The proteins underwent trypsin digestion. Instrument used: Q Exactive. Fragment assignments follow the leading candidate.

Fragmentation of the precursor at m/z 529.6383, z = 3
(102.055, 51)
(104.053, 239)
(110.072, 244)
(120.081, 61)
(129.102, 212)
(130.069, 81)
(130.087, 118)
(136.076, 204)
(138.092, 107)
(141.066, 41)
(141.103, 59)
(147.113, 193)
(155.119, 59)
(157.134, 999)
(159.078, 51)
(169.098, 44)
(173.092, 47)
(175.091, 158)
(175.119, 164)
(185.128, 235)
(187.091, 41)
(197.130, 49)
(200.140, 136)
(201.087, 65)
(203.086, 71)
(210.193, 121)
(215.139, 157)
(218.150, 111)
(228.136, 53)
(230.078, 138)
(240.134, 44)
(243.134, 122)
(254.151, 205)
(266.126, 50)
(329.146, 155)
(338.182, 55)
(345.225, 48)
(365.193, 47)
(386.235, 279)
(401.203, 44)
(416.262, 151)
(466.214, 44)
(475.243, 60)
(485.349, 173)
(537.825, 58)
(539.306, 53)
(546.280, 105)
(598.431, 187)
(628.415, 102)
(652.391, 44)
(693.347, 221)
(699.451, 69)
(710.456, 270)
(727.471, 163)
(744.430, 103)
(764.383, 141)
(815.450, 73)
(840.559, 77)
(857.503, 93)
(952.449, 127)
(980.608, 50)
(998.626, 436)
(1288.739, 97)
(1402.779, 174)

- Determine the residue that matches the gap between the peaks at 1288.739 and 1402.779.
  A gap of 114.040 fits asparagine (N), residue mass 114.043.

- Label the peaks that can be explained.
  y1 (147.113), y2 (218.150), y7 (710.456), y10(2+) (537.825), y12 (1288.739), y13 (1402.779), b2 (185.128), y1-H2O (129.102), y1-NH3 (130.087), y2-H2O (200.140), a2 (157.134), internal PAA (240.134), internal NDV (329.146), internal LNH (365.193), imm(H) (110.072)

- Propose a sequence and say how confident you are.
  ALNDVLNHPKVPAAK, 0.99